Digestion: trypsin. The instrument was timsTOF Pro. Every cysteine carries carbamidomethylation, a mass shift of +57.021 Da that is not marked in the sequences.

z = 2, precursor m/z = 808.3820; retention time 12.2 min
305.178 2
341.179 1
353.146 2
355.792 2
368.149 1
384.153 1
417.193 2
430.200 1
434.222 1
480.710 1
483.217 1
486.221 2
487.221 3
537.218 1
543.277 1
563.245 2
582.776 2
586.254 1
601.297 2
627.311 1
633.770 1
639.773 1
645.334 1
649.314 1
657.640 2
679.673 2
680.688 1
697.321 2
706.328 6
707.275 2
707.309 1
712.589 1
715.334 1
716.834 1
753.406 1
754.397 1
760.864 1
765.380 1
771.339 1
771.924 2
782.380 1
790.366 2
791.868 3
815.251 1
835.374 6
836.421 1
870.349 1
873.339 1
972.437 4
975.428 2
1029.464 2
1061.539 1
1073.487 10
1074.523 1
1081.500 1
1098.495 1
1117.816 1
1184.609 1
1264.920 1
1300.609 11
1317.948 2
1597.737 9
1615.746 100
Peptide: SVENITHEGGGTETGK (99%)
Mods: none | Monoisotopic mass: 1614.7485 Da | Bond coverage: 11 of 15 | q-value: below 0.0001 | Neutral mass: 1614.749 Da | Residues the ladder does not order: S1-V2, T14-K16
Annotated peaks: y3 (305.178), y4-NH3 (417.193), b4 (430.200), y4 (434.222), b5 (543.277), b12-H2O²⁺ (582.776), b6-NH3 (627.311), y7 (649.314), y8 (706.328), y14²⁺ (715.334), y9 (835.374), y10 (972.437), y11 (1073.487), b11 (1081.500), y13 (1300.609), prec (1615.746)